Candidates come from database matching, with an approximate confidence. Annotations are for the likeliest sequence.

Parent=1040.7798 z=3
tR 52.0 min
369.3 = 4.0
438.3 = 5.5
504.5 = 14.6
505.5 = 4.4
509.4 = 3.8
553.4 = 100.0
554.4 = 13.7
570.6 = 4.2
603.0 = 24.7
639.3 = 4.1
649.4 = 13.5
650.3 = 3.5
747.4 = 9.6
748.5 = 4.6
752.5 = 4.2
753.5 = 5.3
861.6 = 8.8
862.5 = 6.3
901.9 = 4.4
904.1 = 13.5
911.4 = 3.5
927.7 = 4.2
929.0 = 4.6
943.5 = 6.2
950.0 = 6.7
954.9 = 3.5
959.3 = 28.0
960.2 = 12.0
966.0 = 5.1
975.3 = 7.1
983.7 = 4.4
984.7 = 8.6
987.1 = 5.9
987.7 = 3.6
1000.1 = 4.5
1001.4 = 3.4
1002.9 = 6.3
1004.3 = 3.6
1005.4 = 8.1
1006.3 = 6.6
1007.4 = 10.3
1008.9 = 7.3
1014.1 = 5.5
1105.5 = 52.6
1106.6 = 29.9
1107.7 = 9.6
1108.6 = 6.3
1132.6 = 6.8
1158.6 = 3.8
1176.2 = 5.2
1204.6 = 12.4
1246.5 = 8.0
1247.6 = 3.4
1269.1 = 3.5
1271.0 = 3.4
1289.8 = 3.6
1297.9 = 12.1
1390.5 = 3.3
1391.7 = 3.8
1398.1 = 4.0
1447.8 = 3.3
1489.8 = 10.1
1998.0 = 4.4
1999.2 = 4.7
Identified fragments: y3 +PPR = 369.3, y6 +PNS(ph) = 747.4, y7 +N = 861.6, y9 +PM(ox) = 1105.5, y9(2+) = 553.4, y10 +V = 1204.6, y10(2+) = 603.0, y18(2+) = 1132.6, y19(2+) +S = 1176.2, y21(2+) +SV = 1269.1, y22(2+) +G = 1297.9, b17(2+) = 959.3, y4-98 = 438.3, y6-98 = 649.4, y9-98 = 1007.4, y9-98(2+) = 504.5, b5-18 = 509.4, b8-18 = 752.5, b8-17 = 753.5, b17-18(2+) = 950.0, b18-18 = 1998.0, y6 iso1 = 748.5, b18-18 iso1 = 1999.2
Suggested sequence: NVLTVGSVSSEELDENY(ph)VPM(ox)NPNS(ph)PPR, 85%; alternatively NVLTVGSVSS(ph)EELDENYVPM(ox)NPNS(ph)PPR, 10%; alternatively NVLTVGSVS(ph)SEELDENYVPM(ox)NPNS(ph)PPR, 5%
Positional isomers that this scan does not fully resolve.
Intensity explained: 57% | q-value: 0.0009 | Protein: GRB2-associated-binding protein 1 (GAB1, Q13480) | Residues: 431-457 | Observed mass: 3119.318 Da | Order not fixed by the main ion series: N1-V5, S7-V8, S10-Y17, P19-M20, P22-S24, P25-R27

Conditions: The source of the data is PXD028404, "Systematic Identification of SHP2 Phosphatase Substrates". Species: Homo sapiens. EGF-stimulated HEK293 cells; tryptic digestion; phosphopeptides enriched by PolyMAC after immunoprecipitation, or by PT66 pY antibody plus PolyMAC for global analysis; LC-MS/MS on LTQ Orbitrap Velos; Proteome Discoverer 2.2. Conditions of this sample: strain: HEK293 SHP2 knockout; material: cells; genotype: SHP2 C459S/D425A substrate-trapping mutant; treatment: EGF; extract: global, PT66 phosphotyrosine antibody and PolyMAC enrichment. enzyme=trypsin. Tandem mass spectra were obtained on LTQ Orbitrap Velos by means of CID fragmentation. MS2 resolution: low (0.5 m/z tolerance).